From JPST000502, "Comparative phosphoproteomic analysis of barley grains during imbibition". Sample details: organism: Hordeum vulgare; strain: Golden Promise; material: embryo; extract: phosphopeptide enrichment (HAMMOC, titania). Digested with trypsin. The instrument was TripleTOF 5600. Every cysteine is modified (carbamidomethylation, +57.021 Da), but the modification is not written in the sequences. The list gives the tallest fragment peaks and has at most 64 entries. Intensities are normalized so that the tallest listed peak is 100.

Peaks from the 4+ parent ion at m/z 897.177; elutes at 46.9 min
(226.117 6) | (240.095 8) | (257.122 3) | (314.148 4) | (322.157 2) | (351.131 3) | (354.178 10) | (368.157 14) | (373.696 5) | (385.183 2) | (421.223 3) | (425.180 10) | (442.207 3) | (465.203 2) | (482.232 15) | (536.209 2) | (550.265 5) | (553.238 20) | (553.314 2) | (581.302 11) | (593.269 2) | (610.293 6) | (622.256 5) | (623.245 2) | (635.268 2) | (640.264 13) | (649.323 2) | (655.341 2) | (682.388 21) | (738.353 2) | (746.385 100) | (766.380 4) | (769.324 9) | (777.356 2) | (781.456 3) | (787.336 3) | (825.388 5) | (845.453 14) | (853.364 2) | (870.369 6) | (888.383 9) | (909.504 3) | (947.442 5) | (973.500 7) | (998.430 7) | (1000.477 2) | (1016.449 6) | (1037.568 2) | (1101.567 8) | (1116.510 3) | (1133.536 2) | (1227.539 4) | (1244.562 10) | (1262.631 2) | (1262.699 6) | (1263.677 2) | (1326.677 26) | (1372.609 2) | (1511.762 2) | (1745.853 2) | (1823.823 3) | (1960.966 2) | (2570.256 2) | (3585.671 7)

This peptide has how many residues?
The peptide is 31 residues long.

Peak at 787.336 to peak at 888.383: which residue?
The gap is 101.047, which matches threonine (T), residue mass 101.048.

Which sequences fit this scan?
{"[-17.0265]-QQQGQSFTQPQQQQSQSFGQPQQQVPVEVM[+15.9949]R": "high, 99%"}

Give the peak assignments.
226.12 → int QP
240.10 → b2
257.12 → int QQ
314.15 → int QQG
322.16 → y2
351.13 → b3-17
354.18 → int QPQ
368.16 → b3
373.70 → y6^2+
385.18 → int QQQ
421.22 → y3
425.18 → b4
442.21 → int QQGQ
482.23 → int QPQQ
536.21 → b5-17
550.27 → y4
553.24 → b5
581.30 → int PQQQV
610.29 → int PQQQQ
622.26 → b6-18
623.25 → b6-17
640.26 → b6
649.32 → y5
655.34 → y11-17^2+
682.39 → y6-64
746.39 → y6
769.32 → b7-18
781.46 → y7-64
787.34 → b7
845.45 → y7
870.37 → b8-18
888.38 → b8
973.50 → y8
998.43 → b9-18
1016.45 → b9
1037.57 → y9-64
1101.57 → y9
1326.68 → y11
1511.76 → y13
1745.85 → y15
1823.82 → b16-17
1960.97 → y17
2570.26 → y22
3585.67 → precursor

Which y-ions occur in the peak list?
y2, y3, y4, y5, y6, y7, y8, y9, y11, y13, y15, y17 and y22.

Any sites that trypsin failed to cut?
There are none.

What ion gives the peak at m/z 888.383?
That's b8 at m/z 888.383, in other words the first 8 residues (QQQGQSFT), charge 1+.

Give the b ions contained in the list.
b2, b3, b4, b5, b6, b7, b8 and b9.